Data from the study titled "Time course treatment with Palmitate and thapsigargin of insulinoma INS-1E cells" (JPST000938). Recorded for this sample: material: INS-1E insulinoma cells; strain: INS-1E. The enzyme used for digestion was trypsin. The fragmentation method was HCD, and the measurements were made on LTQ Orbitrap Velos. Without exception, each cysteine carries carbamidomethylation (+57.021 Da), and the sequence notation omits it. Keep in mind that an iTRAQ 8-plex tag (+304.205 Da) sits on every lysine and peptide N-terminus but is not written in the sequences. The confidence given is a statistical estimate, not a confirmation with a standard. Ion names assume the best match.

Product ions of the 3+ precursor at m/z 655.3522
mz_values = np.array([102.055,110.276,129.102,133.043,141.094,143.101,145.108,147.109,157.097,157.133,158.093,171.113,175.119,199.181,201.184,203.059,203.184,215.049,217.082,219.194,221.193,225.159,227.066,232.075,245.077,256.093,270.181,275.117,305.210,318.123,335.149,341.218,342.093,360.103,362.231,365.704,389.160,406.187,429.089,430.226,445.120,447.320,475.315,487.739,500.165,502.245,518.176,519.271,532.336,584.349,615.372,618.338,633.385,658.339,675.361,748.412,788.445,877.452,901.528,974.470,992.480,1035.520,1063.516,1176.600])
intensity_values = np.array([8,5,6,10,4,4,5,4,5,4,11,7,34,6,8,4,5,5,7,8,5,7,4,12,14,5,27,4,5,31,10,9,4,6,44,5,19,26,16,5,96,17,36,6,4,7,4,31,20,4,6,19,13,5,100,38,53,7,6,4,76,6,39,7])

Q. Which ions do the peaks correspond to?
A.
175.12,y1 +R
335.15,y2 +C
406.19,y3 +A
519.27,y4 +L
618.34,y5 +V
675.36,y6 +G
788.45,y7 +I
901.53,y8 +I
362.23,b1 +G
475.32,b2 +L
532.34,b3 +G
633.39,b4 +T
748.41,b5 +D
877.45,b6 +E
992.48,b7 +D
1063.52,b8 +A
1176.60,b9 +I
158.09,y1-NH3
318.12,y2-NH3
389.16,y3-NH3
502.25,y4-NH3
658.34,y6-NH3
615.37,b4-H2O
974.47,b7-H2O
447.32,a2
1035.52,a8
129.10,int(GV-CO)
157.10,int(GV)
171.11,int(LG)
217.08,int(TD)
227.07,int(DE-H2O)
232.08,int(AC)
245.08,int(DE)
270.18,int(IGV)
341.22,int(GVLA)
342.09,int(DED-H2O)
360.10,int(DED)
102.06,imm E
133.04,imm C(cam)
305.21,whole tag

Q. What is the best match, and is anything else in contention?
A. GLGTDEDAIIGVLACR (0.99)

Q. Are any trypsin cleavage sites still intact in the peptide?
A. Count: 0.

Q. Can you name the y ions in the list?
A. y1, y2, y3, y4, y5, y6, y7 and y8.